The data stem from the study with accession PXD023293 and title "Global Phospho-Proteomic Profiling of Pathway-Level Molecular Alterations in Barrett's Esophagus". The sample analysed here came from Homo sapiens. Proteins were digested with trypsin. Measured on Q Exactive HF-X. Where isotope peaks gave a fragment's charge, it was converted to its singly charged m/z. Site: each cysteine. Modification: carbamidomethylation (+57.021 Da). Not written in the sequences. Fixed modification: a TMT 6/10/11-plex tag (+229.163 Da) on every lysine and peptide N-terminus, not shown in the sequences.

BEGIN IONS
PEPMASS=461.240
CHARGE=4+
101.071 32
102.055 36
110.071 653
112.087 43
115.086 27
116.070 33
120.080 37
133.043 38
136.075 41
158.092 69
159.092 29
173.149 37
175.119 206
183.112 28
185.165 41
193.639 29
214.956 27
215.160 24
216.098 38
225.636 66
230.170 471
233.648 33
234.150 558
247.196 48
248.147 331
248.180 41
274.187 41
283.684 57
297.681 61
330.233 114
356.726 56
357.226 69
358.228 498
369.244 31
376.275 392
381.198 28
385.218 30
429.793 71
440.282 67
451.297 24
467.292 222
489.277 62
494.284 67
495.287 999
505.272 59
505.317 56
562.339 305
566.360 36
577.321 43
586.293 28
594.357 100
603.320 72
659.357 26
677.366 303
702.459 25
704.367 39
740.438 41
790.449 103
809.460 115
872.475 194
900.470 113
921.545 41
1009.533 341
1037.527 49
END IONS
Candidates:
1. RAPWCHTTNSQVR | near certain
Formula: C75[13C]4H125N26[15N]O22S
Calculated monoisotopic mass: 1840.9318 Da
Matched intensity: 33%
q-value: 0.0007
Source protein: Plasminogen (PLG, P00747)
Protein positions: 331-343
Taxon: Homo sapiens
Residues the ladder does not order: A2-W4, S10-Q11
Matched peaks:
| m/z | ion |
|---|---|
| 175.119 | y1+ |
| 274.187 | y2+ |
| 489.277 | y4+ |
| 603.320 | y5+ |
| 704.367 | y6+ |
| 193.639 | b1++ |
| 740.438 | b4+ |
| 900.470 | b5+ |
| 1037.527 | b6+ |
| 158.092 | y1-NH3+ |
| 385.218 | y3-NH3+ |
| 586.293 | y5-NH3+ |
| 440.282 | b2-NH3+ |
| 872.475 | a5+ |
| 1009.533 | a6+ |
| 101.071 | imm(Q) |
| 110.071 | imm(H) |
| 112.087 | imm(R-NH3) |
| 133.043 | imm(C(cam)) |
| 159.092 | imm(W) |
| 230.170 | cleaved tag |